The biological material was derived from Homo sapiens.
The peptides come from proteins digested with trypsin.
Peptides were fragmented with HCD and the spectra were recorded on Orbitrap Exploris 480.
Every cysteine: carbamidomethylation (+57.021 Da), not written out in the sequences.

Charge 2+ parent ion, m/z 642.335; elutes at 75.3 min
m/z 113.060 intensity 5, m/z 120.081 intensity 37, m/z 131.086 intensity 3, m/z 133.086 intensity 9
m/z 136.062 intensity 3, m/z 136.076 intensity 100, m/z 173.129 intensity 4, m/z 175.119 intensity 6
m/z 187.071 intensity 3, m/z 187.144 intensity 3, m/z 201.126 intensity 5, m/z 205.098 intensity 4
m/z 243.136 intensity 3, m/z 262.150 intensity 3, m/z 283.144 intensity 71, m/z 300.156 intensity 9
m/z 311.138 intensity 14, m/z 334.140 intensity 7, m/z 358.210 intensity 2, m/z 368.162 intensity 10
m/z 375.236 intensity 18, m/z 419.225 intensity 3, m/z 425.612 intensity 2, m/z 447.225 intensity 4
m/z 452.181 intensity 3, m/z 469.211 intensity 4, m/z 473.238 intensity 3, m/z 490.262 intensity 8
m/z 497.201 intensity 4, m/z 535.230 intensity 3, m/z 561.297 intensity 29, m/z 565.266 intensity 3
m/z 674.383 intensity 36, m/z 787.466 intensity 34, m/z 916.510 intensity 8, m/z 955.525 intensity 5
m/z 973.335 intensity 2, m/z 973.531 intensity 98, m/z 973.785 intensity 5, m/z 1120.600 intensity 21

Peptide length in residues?
Number of residues: 11.

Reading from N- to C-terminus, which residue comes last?
Arginine (R).

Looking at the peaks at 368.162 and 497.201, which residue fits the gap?
The gap amounts to 129.039; the matching residue is glutamate (E) at residue mass 129.043.

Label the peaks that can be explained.
Imm-F 120.081; Imm-Y 136.076; y1 175.119; internal GE 187.071; internal FG 205.098; y2 262.150; a2 283.144; internal GEL 300.156; b2 311.138; internal FGE 334.140; y3-NH3 358.210; b3 368.162; y3 375.236; internal FGEL 447.225; a4 469.211; y4-NH3 473.238; y4 490.262; b4 497.201; y5 561.297; y6 674.383; y7 787.466; y8 916.510; y9-H2O 955.525; y9 973.531; y10 1120.600

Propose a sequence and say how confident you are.
#1 YFGELLADLSR (99%)

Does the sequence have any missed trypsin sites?
Count: 0.

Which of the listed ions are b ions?
b2, b3 and b4.

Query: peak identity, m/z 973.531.
m/z 973.531 is assigned as y9, that is, the last 9 residues (GELLADLSR), charge 1+.

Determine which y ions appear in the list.
y1, y2, y3, y4, y5, y6, y7, y8, y9 and y10.